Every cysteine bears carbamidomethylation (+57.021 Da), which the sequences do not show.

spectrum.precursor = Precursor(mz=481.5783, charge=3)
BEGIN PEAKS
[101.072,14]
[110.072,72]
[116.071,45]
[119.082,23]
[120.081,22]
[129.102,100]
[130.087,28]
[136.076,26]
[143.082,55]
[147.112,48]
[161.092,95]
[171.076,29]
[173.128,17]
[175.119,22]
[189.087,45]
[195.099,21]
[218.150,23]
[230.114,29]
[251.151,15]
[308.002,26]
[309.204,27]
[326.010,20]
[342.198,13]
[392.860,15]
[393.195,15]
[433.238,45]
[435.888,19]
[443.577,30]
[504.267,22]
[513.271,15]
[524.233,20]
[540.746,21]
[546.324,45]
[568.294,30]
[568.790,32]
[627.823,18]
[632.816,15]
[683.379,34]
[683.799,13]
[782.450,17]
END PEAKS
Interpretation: TSTQENVHLSQAK (very high)
PTMs: none
Calculated mass: 1441.7161 Da
Precursor mass error: -2.1 ppm
Matched intensity: 65%
Backbone bonds with an ion: 8 of 12
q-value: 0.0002
Order not shown by the fragments: T1-S2, T3-Q4, E5-N6, S10-Q11
Peak identities: 147.112 -> y_1, 218.150 -> y_2, 433.238 -> y_4, 546.324 -> y_5, 683.379 -> y_6, 342.198 -> y_6 2+, 782.450 -> y_7, 513.271 -> y_9 2+, 627.823 -> y_11 2+, 189.087 -> b_2, 129.102 -> y_1-H2O, 130.087 -> y_1-NH3, 504.267 -> y_9-H2O 2+, 568.294 -> y_10-H2O 2+, 568.790 -> y_10-NH3 2+, 171.076 -> b_2-H2O, 540.746 -> b_10-NH3 2+, 161.092 -> a_2, 230.114 -> internal TQ, 251.151 -> internal HL, 101.072 -> immonium Q, 110.072 -> immonium H

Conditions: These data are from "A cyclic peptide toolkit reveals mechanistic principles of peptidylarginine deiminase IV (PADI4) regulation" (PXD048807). The material is from Mus musculus. The sample: strain: E14 mouse embryonic stem cells; material: cell lysate; genotype: stable expression of human PADI4; extract: cyclic peptide pull-down. Digestion enzyme: trypsin. Setup: Q Exactive, HCD.